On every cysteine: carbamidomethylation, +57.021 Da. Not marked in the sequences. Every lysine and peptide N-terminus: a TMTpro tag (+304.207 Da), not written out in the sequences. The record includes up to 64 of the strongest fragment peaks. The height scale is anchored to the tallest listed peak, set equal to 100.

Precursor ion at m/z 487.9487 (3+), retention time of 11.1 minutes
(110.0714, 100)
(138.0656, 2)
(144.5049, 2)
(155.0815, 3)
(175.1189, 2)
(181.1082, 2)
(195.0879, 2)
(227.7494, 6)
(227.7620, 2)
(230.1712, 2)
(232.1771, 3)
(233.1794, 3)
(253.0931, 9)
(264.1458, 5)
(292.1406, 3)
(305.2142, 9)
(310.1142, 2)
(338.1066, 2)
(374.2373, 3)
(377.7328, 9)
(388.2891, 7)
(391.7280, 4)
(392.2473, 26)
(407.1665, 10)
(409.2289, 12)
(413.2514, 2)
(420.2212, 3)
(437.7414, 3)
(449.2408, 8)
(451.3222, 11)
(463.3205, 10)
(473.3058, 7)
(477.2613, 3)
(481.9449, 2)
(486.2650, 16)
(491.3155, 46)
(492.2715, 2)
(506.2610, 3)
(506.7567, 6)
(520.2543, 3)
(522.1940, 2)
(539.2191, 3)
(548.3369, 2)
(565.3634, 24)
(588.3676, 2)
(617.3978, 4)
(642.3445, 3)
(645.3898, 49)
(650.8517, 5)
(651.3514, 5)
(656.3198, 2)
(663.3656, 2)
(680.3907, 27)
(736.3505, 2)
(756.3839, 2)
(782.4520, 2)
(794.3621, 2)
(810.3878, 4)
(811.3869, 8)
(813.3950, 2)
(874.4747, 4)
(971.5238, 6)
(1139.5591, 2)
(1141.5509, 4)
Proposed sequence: SVPGHDNK, firm, 99%
Elemental formula: C51[13C]14H106N14[15N]4O19 | Theoretical neutral mass: 1460.8233 Da | Precursor error: +0.7 ppm | Precursor neutral mass: 1460.824 Da
Fragment matches:
| m/z | ion |
|---|---|
| 110.0714 | imm(H) |
| 155.0815 | internal PG |
| 195.0879 | internal GH |
| 253.0931 | internal HD |
| 292.1406 | internal PGH |
| 305.2142 | intact tag |
| 310.1142 | internal GHD |
| 391.7280 | b5 2+ |
| 392.2473 | b1 |
| 407.1665 | internal PGHD |
| 409.2289 | y4 2+ |
| 437.7414 | y5 2+ |
| 449.2408 | b6 2+ |
| 451.3222 | y1 |
| 463.3205 | a2 |
| 473.3058 | b2-H2O |
| 477.2613 | y6-H2O 2+ |
| 481.9449 | precursor-H2O 3+ |
| 486.2650 | y6 2+ |
| 491.3155 | b2 |
| 506.2610 | b7 2+ |
| 548.3369 | y2-NH3 |
| 565.3634 | y2 |
| 588.3676 | b3 |
| 617.3978 | a4 |
| 645.3898 | b4 |
| 663.3656 | y3-NH3 |
| 680.3907 | y3 |
| 782.4520 | b5 |
| 874.4747 | y5 |
| 971.5238 | y6 |

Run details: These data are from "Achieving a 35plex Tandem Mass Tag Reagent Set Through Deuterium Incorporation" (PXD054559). Sample from Homo sapiens. Experimental condition: material: cells. Proteins were cut into peptides with trypsin. Fragmentation was carried out by HCD.